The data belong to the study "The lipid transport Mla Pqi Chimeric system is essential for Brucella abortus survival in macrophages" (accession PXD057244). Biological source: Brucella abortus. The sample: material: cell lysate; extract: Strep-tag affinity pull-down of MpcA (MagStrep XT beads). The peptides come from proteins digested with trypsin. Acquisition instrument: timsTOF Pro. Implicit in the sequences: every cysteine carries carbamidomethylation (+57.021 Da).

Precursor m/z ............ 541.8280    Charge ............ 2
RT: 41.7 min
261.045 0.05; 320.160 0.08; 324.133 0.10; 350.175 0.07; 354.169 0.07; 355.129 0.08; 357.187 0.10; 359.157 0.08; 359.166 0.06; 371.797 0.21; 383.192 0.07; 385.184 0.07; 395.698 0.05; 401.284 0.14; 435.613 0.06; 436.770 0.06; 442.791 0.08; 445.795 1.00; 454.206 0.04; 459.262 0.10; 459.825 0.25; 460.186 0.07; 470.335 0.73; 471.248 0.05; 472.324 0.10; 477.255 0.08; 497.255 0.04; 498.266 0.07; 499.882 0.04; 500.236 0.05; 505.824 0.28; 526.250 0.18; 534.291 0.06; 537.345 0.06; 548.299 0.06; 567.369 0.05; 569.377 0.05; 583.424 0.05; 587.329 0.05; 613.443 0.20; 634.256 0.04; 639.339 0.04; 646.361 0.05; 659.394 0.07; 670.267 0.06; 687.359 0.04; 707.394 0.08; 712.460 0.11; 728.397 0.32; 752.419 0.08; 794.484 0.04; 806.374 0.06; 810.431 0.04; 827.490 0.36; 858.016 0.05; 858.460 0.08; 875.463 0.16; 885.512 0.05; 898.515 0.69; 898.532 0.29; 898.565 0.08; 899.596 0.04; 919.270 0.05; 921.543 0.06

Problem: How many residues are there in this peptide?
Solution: Peptide length = 10 residues.

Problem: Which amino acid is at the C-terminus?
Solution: K = lysine.

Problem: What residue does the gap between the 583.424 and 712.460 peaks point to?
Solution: The spacing of 129.036 matches glutamate (E), whose residue mass is 129.043.

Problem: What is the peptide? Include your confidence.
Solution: ALADELPLLK
Confidence: very strong, 99%

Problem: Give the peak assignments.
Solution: 470.335 y4+ | 500.236 b5+ | 583.424 y5+ | 712.460 y6+ | 827.490 y7+ | 898.532 y8+

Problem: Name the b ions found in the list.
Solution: b5.

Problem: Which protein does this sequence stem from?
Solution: DNA mismatch repair protein MutS (mutS, Q57FM9), residues 439 to 448.

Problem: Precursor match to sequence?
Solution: The m/z calculates to 541.8264, so the error is +2.9 ppm.